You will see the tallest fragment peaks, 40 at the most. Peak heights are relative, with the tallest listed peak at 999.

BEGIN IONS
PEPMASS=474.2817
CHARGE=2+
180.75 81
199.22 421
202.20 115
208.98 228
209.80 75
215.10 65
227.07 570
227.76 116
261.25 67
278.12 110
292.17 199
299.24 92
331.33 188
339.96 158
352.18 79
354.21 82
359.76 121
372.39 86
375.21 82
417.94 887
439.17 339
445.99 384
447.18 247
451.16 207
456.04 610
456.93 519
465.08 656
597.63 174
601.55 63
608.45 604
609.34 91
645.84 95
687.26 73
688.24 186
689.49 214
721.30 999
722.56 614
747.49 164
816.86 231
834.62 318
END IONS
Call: unknown

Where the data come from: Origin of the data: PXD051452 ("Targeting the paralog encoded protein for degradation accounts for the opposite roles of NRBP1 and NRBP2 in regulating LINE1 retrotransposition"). Biological source: Homo sapiens. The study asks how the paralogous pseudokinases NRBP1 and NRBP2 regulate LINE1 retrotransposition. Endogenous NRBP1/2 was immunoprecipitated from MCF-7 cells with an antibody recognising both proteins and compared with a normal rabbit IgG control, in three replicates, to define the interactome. Sample details: strain: MCF-7; material: cells; extract: immunoprecipitate, in-gel trypsin digest. Protein cleavage by trypsin. Low-resolution MS/MS; allow 0.5 m/z on fragment masses.